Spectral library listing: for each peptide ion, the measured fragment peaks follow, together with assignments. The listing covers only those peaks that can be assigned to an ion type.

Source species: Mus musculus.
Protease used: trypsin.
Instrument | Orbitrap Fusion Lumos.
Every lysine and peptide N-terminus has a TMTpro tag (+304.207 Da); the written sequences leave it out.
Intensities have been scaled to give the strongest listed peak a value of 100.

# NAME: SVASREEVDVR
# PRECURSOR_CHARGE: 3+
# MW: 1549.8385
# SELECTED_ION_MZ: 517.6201
1. 112.087[1] "immonium R-NH3"
2. 158.092[3] "y1-NH3"
3. 175.119[16] "y1"
4. 257.160[5] "y2-NH3"
5. 274.187[100] "y2"
6. 389.214[1] "y3"
7. 392.246[3] "b1"
8. 488.281[2] "y4"
9. 491.314[4] "b2"
10. 562.350[4] "b3"
11. 649.381[1] "b4"
12. 746.367[3] "y6"
13. 788.456[1] "b5-NH3"
14. 805.484[1] "b5"
15. 885.440[1] "y7-NH3"
16. 917.496[1] "b6-NH3"
17. 972.469[2] "y8-NH3"
18. 1043.508[2] "y9-NH3"
19. 1063.568[4] "b7"
20. 1162.638[2] "b8"
21. 1259.651[1] "b9-H2O"
22. 1277.661[57] "b9"
Confidence in the match: almost certain

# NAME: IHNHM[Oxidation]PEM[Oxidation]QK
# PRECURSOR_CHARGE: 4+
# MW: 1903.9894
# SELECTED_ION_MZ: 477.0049
1. 110.071[53] "immonium H"
2. 199.107[9] "internal PE-CO"
3. 224.114[6] "internal HN-CO"
4. 227.102[16] "internal PE"
5. 245.095[6] "internal M[Oxidation]P"
6. 252.109[10] "internal HN"
7. 269.491[5] "b4^3"
8. 285.101[5] "internal HM[Oxidation]"
9. 305.214[48] "cleaved tag"
10. 356.126[4] "internal M[Oxidation]PE-H2O"
11. 374.137[8] "internal M[Oxidation]PE"
12. 390.302[17] "a1"
13. 394.727[3] "b4-H2O^2"
14. 399.143[3] "internal NHM[Oxidation]"
15. 418.297[55] "b1"
16. 451.318[100] "y1"
17. 468.242[3] "b5-H2O^2"
18. 527.361[10] "a2"
19. 555.356[35] "b2"
20. 561.365[10] "y2-H2O"
21. 562.350[48] "y2-NH3"
22. 579.377[28] "y2"
23. 641.408[34] "a3"
24. 662.413[8] "y3-CH4SO"
25. 669.398[59] "b3"
26. 709.385[3] "y3-NH3"
27. 726.410[4] "y3"
28. 778.462[90] "a4"
29. 789.431[18] "b4-NH3"
30. 806.457[94] "b4"
31. 889.494[54] "b5-CH4SO"
32. 936.468[11] "b5-NH3"
33. 953.491[24] "b5"
34. 1115.588[7] "b7-CH4SO"
35. 1151.592[23] "a7"
36. 1179.586[28] "b7"
37. 1262.620[3] "b8-CH4SO"
Confidence in the match: almost certain

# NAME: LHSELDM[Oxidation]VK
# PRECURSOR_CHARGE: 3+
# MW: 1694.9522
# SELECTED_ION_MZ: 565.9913
1. 110.071[35] "immonium H"
2. 305.214[28] "cleaved tag"
3. 390.304[10] "a1"
4. 418.299[51] "b1"
5. 451.320[100] "y1"
6. 527.361[6] "a2"
7. 550.389[33] "y2"
8. 555.357[52] "b2"
9. 573.793[5] "b7^2"
10. 614.391[10] "a3"
11. 624.378[17] "b3-H2O"
12. 633.425[13] "y3-CH4SO"
13. 642.390[27] "b3"
14. 697.425[6] "y3"
15. 743.438[11] "a4"
16. 748.452[16] "y4-CH4SO"
17. 753.421[28] "b4-H2O"
18. 771.432[40] "b4"
19. 812.449[9] "y4"
20. 861.537[4] "y5-CH4SO"
21. 884.514[9] "b5"
22. 981.534[8] "b6-H2O"
23. 999.544[49] "b6"
Confidence in the match: almost certain

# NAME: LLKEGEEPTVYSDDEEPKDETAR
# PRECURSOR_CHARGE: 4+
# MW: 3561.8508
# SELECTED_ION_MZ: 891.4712
1. 136.075[9] "immonium Y"
2. 158.092[4] "y1-NH3"
3. 171.112[5] "internal PT-CO"
4. 175.119[29] "y1"
5. 181.097[9] "internal PT-H2O"
6. 199.107[7] "internal PT"
7. 246.155[7] "y2"
8. 280.165[10] "internal PTV-H2O"
9. 298.176[4] "internal PTV"
10. 305.214[26] "cleaved tag"
11. 347.203[22] "y3"
12. 390.303[16] "a1"
13. 418.298[52] "b1"
14. 458.236[8] "y4-H2O"
15. 476.246[100] "y4"
16. 531.381[24] "b2"
17. 574.247[5] "y5-NH3"
18. 591.273[15] "y5"
19. 645.390[7] "internal PKD"
20. 774.429[5] "internal EPKD"
21. 963.683[20] "b3"
22. 1092.726[19] "b4"
23. 1103.606[9] "y7-NH3"
24. 1120.627[78] "y7"
25. 1149.747[8] "b5"
26. 1236.072[5] "y19^2"
27. 1249.677[23] "y8"
28. 1250.795[5] "a6"
29. 1278.791[37] "b6"
30. 1378.713[55] "y9"
31. 1379.840[13] "a7"
32. 1407.834[71] "b7"
33. 1493.737[47] "y10"
34. 1504.883[7] "b8"
35. 1577.935[4] "a9"
36. 1587.922[18] "b9-H2O"
37. 1605.934[28] "b9"
38. 1608.763[10] "y11"
39. 1677.010[8] "a10"
40. 1686.988[11] "b10-H2O"
41. 1695.795[25] "y12"
42. 1704.999[18] "b10"
43. 1781.930[51] "precursor^2"
44. 1858.858[32] "y13"
45. 1868.068[5] "b11"
46. 1957.928[14] "y14"
47. 2058.969[5] "y15"
48. 2070.119[6] "b13"
49. 2156.029[25] "y16"
50. 2285.067[4] "y17"
Confidence in the match: almost certain

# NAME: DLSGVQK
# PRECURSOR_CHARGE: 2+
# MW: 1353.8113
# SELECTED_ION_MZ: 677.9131
1. 258.143[7] "internal LSG"
2. 305.214[58] "cleaved tag"
3. 420.241[75] "b1"
4. 451.319[100] "y1"
5. 533.326[21] "b2"
6. 562.351[11] "y2-NH3"
7. 579.378[38] "y2"
8. 620.357[19] "b3"
9. 668.902[21] "precursor-H2O^2"
10. 735.469[21] "y4"
11. 748.453[18] "a5"
12. 776.448[51] "b5"
13. 822.500[26] "y5"
14. 876.506[11] "a6"
15. 904.503[40] "b6"
16. 935.585[34] "y6"
Confidence in the match: highly likely